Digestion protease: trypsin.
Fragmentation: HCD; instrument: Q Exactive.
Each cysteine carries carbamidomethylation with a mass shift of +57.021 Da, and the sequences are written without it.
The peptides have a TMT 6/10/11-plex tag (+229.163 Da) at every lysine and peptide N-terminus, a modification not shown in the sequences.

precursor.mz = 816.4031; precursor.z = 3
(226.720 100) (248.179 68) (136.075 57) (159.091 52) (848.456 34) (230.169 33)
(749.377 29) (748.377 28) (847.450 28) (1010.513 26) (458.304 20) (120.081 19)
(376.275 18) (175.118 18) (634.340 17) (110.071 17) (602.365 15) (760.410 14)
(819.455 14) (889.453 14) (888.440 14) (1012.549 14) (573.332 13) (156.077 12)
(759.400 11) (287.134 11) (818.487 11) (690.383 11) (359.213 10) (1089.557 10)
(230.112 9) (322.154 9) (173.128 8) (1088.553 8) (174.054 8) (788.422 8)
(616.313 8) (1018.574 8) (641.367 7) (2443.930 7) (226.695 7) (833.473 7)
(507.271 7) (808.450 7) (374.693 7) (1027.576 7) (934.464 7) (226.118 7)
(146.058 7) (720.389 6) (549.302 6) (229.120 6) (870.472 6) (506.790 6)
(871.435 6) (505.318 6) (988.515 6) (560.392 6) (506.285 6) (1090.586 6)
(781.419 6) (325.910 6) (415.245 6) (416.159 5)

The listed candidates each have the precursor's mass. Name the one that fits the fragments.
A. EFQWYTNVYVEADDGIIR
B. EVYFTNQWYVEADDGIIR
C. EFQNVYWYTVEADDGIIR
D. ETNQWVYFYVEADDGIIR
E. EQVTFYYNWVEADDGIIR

C fits best.

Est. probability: 99%
Fragment ions: 120.081: immonium F, 136.075: immonium Y, 159.091: immonium W, 175.118: y1+, 230.169: tag ion, 359.213: b1+, 458.304: y4+, 506.285: b2+, 573.332: y5+, 634.340: b3+, 720.389: a4+, 748.377: b4+, 759.400: y7+, 819.455: a5+, 847.450: b5+, 888.440: y8+, 889.453: y8+ iso1, 1010.513: b6+, 1088.553: y10+, 1089.557: y10+ iso1